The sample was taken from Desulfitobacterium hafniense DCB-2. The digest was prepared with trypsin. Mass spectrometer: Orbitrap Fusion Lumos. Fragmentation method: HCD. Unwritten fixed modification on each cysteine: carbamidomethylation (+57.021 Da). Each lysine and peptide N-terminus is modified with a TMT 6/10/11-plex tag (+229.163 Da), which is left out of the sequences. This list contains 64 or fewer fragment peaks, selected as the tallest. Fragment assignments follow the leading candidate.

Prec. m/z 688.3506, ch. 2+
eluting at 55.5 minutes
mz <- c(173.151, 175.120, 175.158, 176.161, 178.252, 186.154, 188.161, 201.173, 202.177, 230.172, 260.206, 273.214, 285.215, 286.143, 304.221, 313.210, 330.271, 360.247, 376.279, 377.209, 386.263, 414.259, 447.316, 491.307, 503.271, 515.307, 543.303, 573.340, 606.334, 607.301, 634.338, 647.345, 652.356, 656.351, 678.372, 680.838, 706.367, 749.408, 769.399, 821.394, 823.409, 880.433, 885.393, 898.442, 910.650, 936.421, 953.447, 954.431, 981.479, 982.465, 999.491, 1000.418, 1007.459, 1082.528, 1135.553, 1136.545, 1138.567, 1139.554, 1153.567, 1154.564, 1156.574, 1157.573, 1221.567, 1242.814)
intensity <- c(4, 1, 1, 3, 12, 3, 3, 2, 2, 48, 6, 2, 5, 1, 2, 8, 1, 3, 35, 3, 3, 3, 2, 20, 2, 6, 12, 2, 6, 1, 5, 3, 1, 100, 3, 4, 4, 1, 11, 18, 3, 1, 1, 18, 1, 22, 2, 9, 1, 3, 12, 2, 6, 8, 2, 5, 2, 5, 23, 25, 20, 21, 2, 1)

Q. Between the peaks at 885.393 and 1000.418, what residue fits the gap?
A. The residue matching the gap of 115.025 is aspartate (D), residue mass 115.027.

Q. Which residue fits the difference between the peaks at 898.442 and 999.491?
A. gap=101.049; residue=threonine (T); residue mass=101.048

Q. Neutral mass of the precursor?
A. 1374.687 Da, which is the difference m/z − 1.00728 multiplied by 2.

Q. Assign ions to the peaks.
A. y1 +K 376.279; y2 +D 491.307; y3 +D 606.334; y4 +Y 769.399; y5 +E 898.442; y6 +T 999.491; b1 +M(ox) 377.209; b3 +TE 607.301; b5 +YD 885.393; b6 +D 1000.418; y5-H2O 880.433; y6-H2O 981.479; y6-NH3 982.465; b2-CH4SO 414.259; b3-CH4SO 543.303; b4-CH4SO 706.367; b5-CH4SO 821.394; b6-CH4SO 936.421; precursor-CH4SO²⁺ 656.351; intact tag 230.172

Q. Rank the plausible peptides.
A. M(ox)TEYDDK 0.99